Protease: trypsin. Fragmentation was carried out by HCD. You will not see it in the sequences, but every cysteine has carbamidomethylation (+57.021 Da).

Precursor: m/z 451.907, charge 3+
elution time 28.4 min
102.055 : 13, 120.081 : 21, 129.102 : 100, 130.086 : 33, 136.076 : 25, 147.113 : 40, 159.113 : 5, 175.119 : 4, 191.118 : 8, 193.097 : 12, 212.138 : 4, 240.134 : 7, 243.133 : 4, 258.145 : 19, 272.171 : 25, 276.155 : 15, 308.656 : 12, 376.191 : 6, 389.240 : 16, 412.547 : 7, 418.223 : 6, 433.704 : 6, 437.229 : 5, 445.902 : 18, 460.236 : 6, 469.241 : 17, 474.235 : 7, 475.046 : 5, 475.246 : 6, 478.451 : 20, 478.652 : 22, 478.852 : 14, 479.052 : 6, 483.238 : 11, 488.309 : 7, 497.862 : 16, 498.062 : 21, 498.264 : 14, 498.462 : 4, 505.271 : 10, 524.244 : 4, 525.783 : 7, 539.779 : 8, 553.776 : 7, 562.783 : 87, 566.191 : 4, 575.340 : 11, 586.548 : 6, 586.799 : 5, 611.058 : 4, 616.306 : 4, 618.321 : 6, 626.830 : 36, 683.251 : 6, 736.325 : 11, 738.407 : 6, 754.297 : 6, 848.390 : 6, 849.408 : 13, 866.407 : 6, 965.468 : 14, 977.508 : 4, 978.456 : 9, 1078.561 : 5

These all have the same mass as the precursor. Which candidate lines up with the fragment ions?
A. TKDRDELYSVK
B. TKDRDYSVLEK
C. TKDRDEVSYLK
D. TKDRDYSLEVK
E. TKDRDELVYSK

Best fit: B
Ion types: b and y; matched: 7 for A, 17 for B, 7 for C, 11 for D and 7 for E.

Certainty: 99%
Peak labels: [(129.102, "y_1-H2O"), (562.783, "y_9(2+)"), (147.113, "y_1"), (626.830, "y_10(2+)"), (130.086, "y_1-NH3"), (136.076, "Y immonium"), (258.145, "y_2-H2O"), (445.902, "precursor-H2O(3+)"), (389.240, "y_3"), (276.155, "y_2"), (965.468, "b_8"), (102.055, "E immonium"), (308.656, "b_5(2+)"), (483.238, "b_8(2+)"), (575.340, "y_5"), (505.271, "y_8(2+)"), (539.779, "b_9(2+)"), (488.309, "y_4"), (474.235, "b_8-H2O(2+)"), (553.776, "y_9-H2O(2+)"), (738.407, "y_6"), (433.704, "b_7(2+)"), (418.223, "y_10(3+)"), (618.321, "y_10-NH3(2+)"), (848.390, "b_7-H2O"), (866.407, "b_7"), (1078.561, "b_9"), (243.133, "int(LE)"), (212.138, "b_2-H2O"), (616.306, "b_5")]